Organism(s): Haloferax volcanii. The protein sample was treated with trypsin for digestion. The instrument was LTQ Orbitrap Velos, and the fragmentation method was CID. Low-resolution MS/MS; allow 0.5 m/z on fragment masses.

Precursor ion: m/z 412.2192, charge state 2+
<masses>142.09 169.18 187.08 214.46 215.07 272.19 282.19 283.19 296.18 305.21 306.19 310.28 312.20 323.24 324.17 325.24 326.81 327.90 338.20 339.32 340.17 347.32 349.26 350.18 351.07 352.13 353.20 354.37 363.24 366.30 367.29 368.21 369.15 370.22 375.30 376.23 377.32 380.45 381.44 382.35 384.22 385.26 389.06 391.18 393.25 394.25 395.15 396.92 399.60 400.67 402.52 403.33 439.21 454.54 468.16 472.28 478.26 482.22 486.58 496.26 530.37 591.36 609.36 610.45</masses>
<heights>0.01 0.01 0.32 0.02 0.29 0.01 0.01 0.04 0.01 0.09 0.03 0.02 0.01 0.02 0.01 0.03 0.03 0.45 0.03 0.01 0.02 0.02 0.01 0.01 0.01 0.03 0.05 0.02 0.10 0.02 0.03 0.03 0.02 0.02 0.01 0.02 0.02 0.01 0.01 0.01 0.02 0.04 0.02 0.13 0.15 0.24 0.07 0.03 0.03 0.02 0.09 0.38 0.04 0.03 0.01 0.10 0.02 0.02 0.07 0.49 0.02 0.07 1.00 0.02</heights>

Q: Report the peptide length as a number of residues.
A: The peptide is 7 residues long.

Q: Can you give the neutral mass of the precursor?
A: From (m/z − 1.00728) × 2 we get 822.424 Da.

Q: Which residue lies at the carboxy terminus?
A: It is arginine (R).

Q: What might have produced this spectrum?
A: DVLGTYR, almost certain

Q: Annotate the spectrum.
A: [(609.36, "y5"), (496.26, "y4"), (403.33, "prec-H2O(2+)"), (187.08, "a2"), (215.07, "b2"), (305.21, "y5(2+)"), (591.36, "y5-H2O"), (385.26, "b4"), (439.21, "y3"), (367.29, "b4-H2O"), (338.20, "y2"), (610.45, "y5 isotope")]

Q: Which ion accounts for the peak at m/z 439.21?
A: The peak at m/z 439.21 comes from y3, that is, the last 3 residues (TYR), charge 1+.